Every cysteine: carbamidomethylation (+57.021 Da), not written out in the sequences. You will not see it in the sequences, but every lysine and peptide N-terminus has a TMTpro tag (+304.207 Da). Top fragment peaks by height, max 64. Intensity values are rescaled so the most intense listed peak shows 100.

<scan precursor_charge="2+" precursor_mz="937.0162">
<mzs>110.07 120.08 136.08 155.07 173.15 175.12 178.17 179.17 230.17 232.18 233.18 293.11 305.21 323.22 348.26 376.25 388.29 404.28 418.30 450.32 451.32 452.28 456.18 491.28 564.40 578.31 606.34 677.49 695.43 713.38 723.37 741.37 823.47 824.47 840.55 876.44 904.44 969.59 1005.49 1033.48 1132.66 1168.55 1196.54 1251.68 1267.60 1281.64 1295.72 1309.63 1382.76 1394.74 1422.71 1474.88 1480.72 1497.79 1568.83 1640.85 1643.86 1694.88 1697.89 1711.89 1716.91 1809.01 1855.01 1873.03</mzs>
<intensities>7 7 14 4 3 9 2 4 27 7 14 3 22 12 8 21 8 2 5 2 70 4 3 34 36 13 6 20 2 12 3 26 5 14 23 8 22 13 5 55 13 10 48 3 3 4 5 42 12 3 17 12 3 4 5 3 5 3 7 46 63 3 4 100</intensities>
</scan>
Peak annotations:
136.08  immonium Y
293.11  internal-YE
305.21  cleaved tag
348.26  a1
376.25  b1
451.32  y1
456.18  internal-YYE
491.28  b2
564.40  y2
578.31  b3
677.49  y3
713.38  a4
723.37  b4-H2O
741.37  b4
840.55  y4
876.44  a5
904.44  b5
969.59  y5
1005.49  a6
1033.48  b6
1132.66  y6
1168.55  a7
1196.54  b7
1281.64  a8
1295.72  y7
1309.63  b8
1382.76  y8
1422.71  b9
1497.79  y9
1873.03  precursor
Proposed peptides:
- ADSYYEYLLK [near certain, 99%]
Modified residues: only the fixed ones; Formula: C76[13C]14H135N13[15N]4O25; Mass error: +0.7 ppm; Explained intensity: 68%; Bonds covered: 9 of 9; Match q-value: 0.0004; Protein's organism: Python bivittatus; Measured neutral mass: 1872.018 Da

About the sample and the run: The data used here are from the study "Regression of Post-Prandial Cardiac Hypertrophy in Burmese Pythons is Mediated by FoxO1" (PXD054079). Origin (species): Python bivittatus. Sample conditions: material: heart ventricle tissue; mixed: pooled feeding timepoints (TMT multiplex). Digested with trypsin. Note that the instrument was Q Exactive HF-X. The software merged each recognised isotope cluster into one peak at charge 1.